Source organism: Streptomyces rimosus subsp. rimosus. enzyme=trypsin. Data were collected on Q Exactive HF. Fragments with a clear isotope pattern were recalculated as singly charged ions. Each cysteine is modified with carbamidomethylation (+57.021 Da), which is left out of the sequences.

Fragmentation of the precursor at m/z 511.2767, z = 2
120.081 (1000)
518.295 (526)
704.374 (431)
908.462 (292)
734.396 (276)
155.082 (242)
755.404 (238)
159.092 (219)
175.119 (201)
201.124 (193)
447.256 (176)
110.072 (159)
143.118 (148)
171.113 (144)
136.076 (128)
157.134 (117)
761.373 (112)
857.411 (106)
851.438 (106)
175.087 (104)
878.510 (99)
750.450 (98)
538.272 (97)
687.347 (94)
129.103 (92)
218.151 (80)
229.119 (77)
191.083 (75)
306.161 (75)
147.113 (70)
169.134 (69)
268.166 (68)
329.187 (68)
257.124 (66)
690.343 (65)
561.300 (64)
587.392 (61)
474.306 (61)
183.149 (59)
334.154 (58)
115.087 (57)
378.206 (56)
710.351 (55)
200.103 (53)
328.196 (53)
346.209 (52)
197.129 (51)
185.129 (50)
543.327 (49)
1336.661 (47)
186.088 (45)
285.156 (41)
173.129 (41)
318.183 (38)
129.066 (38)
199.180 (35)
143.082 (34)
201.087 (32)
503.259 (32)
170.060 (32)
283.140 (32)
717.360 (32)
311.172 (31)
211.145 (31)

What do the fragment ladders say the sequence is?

The precursor has m/z 511.2767 and charge 2+, which gives a neutral mass of 1020.539 Da.

y ladder from the C-terminus, baseline water + proton = 19.018:
y1 147.113: +128.095 = K
y2 218.151: +71.038 = A
y3 346.209: +128.058 = Q
y4 447.256: +101.047 = T
y5 518.295: +71.039 = A
y6 704.374: +186.079 = W
y7 851.438: +147.064 = F
y8 908.462: +57.024 = G
Whole peptide (MH+) minus the last y ion: 113.08 = L/I

b-ion ladder, read starting at the N-terminus, from a single proton (1.007):
b2 171.113: +170.106 = possibly A + V, or G + L/I
b3 318.183: +147.070 = F

Answer: the peptide is LGFWATQAK, with calculated mass 1020.539 Da. Caveat: nothing in these steps tells L from I.

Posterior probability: 99%
Fragment ions:
Imm-F 120.081
y5 518.295
y6 704.374
y8 908.462
Imm-W 159.092
y2-NH3 201.124
y4 447.256
a2 143.118
b2 171.113
y7 851.438
y6-NH3 687.347
y1-H2O 129.103
y2 218.151
FW-CO internal 306.161
y1 147.113
FW internal 334.154
QA internal 200.103
y3-H2O 328.196
y3 346.209
b3 318.183